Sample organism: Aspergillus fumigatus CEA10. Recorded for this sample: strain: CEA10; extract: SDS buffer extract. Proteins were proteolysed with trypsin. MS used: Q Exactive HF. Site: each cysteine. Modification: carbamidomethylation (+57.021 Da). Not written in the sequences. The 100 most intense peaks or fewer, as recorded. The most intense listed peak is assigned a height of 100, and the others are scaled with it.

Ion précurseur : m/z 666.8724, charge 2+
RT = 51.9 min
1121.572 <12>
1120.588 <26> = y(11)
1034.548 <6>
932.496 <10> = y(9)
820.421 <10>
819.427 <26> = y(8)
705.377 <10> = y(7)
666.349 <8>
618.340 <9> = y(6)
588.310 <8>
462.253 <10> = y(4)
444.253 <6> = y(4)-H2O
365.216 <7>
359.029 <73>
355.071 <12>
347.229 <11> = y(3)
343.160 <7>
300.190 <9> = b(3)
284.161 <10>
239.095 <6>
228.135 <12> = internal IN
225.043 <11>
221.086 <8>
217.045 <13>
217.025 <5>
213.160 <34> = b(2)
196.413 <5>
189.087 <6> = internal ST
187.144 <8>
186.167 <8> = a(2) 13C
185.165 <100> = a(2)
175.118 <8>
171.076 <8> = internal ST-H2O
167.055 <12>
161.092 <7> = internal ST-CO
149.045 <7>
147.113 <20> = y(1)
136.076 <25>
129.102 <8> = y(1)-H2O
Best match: LVSTINSGVDTVK (99%)
PTMs: none
Chemical formula: C57H101N15O21
Bond coverage: 9 of 12
Measured neutral mass: 1331.730 Da
Residues whose order the peaks leave open: L1-V2, G8-V9, T11-V12